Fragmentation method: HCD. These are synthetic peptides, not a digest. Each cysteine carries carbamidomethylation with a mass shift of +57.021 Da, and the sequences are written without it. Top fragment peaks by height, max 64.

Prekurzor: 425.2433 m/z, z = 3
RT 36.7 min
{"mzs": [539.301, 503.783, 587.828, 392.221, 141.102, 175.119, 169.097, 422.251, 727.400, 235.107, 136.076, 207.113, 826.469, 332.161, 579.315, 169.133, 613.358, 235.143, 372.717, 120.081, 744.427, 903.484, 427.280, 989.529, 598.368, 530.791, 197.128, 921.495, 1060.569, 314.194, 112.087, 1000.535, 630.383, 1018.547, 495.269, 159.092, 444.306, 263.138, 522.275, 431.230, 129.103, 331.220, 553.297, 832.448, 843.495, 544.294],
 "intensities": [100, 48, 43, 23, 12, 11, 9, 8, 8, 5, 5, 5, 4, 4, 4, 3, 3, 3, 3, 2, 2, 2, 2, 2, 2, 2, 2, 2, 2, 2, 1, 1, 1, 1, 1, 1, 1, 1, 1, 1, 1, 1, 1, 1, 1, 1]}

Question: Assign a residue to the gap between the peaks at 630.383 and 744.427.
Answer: Observed difference: 114.044. Matching residue: asparagine (N). Residue mass: 114.043.

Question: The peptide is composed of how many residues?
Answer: 10 residues in total.

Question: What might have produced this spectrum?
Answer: VPAYVNWIRR - 99%

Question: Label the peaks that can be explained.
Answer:
* 112.09 = imm(R-17)
* 136.08 = imm(Y)
* 141.10 = internal PA-28
* 159.09 = imm(W)
* 169.10 = internal PA
* 169.13 = a2
* 175.12 = y1
* 197.13 = b2
* 207.11 = internal AY-28
* 235.11 = internal AY
* 235.14 = internal YV-28
* 263.14 = internal YV
* 314.19 = y2-17
* 331.22 = y2
* 332.16 = internal PAY
* 372.72 = y5^2
* 392.22 = y9^3
* 422.25 = y6^2
* 427.28 = y3-17
* 431.23 = b4
* 444.31 = y3
* 495.27 = y7-17^2
* 503.78 = y7^2
* 530.79 = y8-17^2
* 539.30 = y8^2
* 579.32 = y9-17^2
* 587.83 = y9^2
* 613.36 = y4-17
* 630.38 = y4
* 727.40 = y5-17
* 744.43 = y5
* 826.47 = y6-17
* 843.50 = y6
* 989.53 = y7-17
* 1060.57 = y8-17